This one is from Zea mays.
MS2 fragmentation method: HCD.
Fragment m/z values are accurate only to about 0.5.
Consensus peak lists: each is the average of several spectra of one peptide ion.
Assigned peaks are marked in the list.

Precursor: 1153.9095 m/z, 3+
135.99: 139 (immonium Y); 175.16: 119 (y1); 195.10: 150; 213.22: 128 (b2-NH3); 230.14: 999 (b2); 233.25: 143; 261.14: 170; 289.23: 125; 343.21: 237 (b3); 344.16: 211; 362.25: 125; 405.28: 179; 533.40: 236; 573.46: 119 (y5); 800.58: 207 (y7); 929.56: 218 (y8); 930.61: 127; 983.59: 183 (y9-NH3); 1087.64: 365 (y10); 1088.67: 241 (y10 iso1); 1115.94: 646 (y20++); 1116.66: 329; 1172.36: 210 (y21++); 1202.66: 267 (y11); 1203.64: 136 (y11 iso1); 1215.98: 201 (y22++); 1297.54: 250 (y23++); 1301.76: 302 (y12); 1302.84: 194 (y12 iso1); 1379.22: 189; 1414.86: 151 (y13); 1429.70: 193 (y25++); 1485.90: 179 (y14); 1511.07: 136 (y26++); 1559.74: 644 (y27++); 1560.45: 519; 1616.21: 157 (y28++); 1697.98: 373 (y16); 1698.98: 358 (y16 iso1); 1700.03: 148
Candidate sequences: {"TQLPYTYYSLPFC(cam)KPDAIVDSAENLGEVLR": "secure, 99%"}
PTMs: carbamidomethylation on C13
Elemental formula: C157H239N37O49S
Cleavages seen: 18 of 29
Order not shown by the fragments: T1-Q2, T6-Y7, P11-K14, P15-D16, S21-A22, N24-L25, G26-L29